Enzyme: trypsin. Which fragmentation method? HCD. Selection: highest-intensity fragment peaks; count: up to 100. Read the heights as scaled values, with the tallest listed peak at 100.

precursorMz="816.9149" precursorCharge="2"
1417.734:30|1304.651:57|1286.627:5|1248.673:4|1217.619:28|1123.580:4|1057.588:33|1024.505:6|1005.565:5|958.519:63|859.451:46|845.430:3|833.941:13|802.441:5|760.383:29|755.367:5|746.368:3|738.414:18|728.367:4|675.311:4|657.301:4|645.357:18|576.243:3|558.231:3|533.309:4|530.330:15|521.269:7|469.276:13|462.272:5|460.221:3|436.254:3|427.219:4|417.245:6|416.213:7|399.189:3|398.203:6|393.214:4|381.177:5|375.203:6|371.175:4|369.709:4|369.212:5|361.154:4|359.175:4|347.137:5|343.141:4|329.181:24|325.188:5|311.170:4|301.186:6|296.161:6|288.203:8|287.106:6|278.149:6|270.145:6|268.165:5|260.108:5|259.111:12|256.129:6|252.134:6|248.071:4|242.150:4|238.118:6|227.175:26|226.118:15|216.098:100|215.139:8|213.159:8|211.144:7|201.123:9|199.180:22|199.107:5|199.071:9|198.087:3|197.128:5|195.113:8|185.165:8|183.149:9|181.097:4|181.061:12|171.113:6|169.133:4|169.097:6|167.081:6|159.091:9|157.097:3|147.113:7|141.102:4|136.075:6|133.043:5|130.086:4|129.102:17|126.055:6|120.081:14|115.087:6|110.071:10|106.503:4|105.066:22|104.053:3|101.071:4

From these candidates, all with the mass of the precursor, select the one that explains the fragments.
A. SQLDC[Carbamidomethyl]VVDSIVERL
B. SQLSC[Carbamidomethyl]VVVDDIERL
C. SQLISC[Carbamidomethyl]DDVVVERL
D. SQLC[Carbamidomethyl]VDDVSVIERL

Option B. The b and y ions that match come to 6 for A, 16 for B, 6 for C and 7 for D.

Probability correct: 99%
Annotated peaks: 288.203 [y2]; 417.245 [y3]; 530.330 [y4]; 645.357 [y5]; 760.383 [y6]; 859.451 [y7]; 958.519 [y8]; 1057.588 [y9]; 1217.619 [y10]; 1304.651 [y11]; 1417.734 [y12]; 216.098 [b2]; 329.181 [b3]; 416.213 [b4]; 576.243 [b5]; 675.311 [b6]; 198.087 [b2-H2O]; 199.071 [b2-NH3]; 311.170 [b3-H2O]; 398.203 [b4-H2O]; 399.189 [b4-NH3]; 558.231 [b5-H2O]; 657.301 [b6-H2O]; 301.186 [a3]; 201.123 [internal LS]; 242.150 [internal QL]; 248.071 [internal SC[Carbamidomethyl]]; 260.108 [internal C[Carbamidomethyl]V]; 343.141 [internal LSC[Carbamidomethyl]-H2O]; 347.137 [internal SC[Carbamidomethyl]V]; 359.175 [internal C[Carbamidomethyl]VV]; 361.154 [internal LSC[Carbamidomethyl]]; 460.221 [internal LSC[Carbamidomethyl]V]; 101.071 [Q immonium]; 133.043 [C(cam) immonium]